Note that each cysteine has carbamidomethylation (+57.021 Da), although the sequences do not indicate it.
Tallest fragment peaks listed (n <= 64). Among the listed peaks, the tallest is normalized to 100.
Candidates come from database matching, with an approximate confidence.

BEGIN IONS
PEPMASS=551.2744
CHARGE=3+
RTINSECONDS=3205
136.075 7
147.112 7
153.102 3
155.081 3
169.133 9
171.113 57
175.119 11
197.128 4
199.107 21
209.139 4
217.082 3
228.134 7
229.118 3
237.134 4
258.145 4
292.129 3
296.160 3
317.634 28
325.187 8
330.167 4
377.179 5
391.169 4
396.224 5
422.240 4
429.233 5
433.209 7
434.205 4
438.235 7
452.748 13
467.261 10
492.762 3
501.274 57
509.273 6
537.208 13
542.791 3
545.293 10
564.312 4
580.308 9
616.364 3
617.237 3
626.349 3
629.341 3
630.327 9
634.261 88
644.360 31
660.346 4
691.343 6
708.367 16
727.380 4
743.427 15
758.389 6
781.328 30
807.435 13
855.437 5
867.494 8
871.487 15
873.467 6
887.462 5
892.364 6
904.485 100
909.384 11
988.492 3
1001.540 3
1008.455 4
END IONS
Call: SKSEIVVQFPCSDR (0.99)
Mods: only the fixed ones
Chemical formula: C70H114N20O24S
Calculated mass: 1650.8036 Da
Bond coverage: 8 of 13
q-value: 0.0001
Protein's organism: Homo sapiens
Neutral mass: 1650.801 Da
Ions assigned: y5 634.261, b6 644.360, y6 781.328, y5²⁺ 317.634, b2-NH3 199.107, b8 871.487, b7 743.427, y4 537.208, y1 175.119, y7 909.384, b5 545.293, int. VQ 228.134, y7-NH3 892.364, int. SEIV 429.233, y3 377.179, y6²⁺ 391.169, y8 1008.455, int. SEI 330.167, a6 616.364, b6-H2O 626.349, y5-NH3 617.237, int. SE 217.082

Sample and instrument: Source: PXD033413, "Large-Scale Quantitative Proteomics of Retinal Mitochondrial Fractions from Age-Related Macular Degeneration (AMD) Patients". The sample material stems from Homo sapiens. RPE pellets freeze/thawed, differential centrifugation to organelle-enriched fraction; surfactant cocktail extraction, precipitation, on-pellet tryptic digestion; nano-LC (65 cm C18, 180 min) Orbitrap Fusion Lumos DDA, HCD, 240k MS1 (IonStar label-free). Sample details: material: retinal pigment epithelium, organelle-enriched fraction; clinical group: early AMD (Minnesota Grading System stage 2). The digest was prepared with trypsin. Measured on Orbitrap Fusion Lumos.